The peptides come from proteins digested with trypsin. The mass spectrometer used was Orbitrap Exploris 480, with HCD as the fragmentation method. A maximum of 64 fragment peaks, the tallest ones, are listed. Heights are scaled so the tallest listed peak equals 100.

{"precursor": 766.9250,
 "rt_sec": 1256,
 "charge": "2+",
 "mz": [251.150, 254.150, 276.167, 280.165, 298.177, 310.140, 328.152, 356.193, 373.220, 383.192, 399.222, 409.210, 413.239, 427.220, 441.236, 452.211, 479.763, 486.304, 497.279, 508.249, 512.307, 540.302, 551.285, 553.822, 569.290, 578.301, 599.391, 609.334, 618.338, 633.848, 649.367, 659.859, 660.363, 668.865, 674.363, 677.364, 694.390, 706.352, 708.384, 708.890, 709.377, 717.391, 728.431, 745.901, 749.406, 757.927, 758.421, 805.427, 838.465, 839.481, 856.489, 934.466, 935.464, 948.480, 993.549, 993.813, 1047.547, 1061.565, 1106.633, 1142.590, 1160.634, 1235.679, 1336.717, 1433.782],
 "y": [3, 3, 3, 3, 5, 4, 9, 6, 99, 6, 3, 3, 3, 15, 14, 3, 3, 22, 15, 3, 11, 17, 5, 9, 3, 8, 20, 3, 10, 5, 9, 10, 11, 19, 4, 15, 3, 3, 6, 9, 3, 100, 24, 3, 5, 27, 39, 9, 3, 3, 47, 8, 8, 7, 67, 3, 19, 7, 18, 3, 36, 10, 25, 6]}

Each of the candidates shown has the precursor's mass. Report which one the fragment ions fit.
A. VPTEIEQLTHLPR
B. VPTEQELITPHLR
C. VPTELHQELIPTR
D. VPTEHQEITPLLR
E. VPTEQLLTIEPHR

C, which is VPTELHQELIPTR. Totals of matched b and y ions: 13 for A, 10 for B, 24 for C, 12 for D and 10 for E.

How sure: 0.99
Peaks accounted for: [(276.17, "y2"), (373.22, "y3"), (486.30, "y4"), (599.39, "y5"), (728.43, "y6"), (856.49, "y7"), (993.55, "y8"), (497.28, "y8++"), (1106.63, "y9"), (553.82, "y9++"), (1235.68, "y10"), (618.34, "y10++"), (1336.72, "y11"), (668.87, "y11++"), (1433.78, "y12"), (717.39, "y12++"), (298.18, "b3"), (427.22, "b4"), (540.30, "b5"), (677.36, "b6"), (805.43, "b7"), (934.47, "b8"), (1047.55, "b9"), (1160.63, "b10"), (356.19, "y3-NH3"), (609.33, "y10-H2O++"), (659.86, "y11-H2O++"), (708.38, "y12-H2O++"), (280.17, "b3-H2O"), (409.21, "b4-H2O"), (399.22, "a4"), (512.31, "a5"), (649.37, "a6"), (757.93, "precursor-H2O++"), (251.15, "int(LH)"), (310.14, "int(PTE-H2O)"), (328.15, "int(PTE)"), (441.24, "int(PTEL)"), (508.25, "int(ELHQ)"), (706.35, "int(PTELHQ)"), (660.36, "y11-H2O++ iso1"), (708.89, "y12-H2O++ iso1"), (935.46, "b8 iso1")]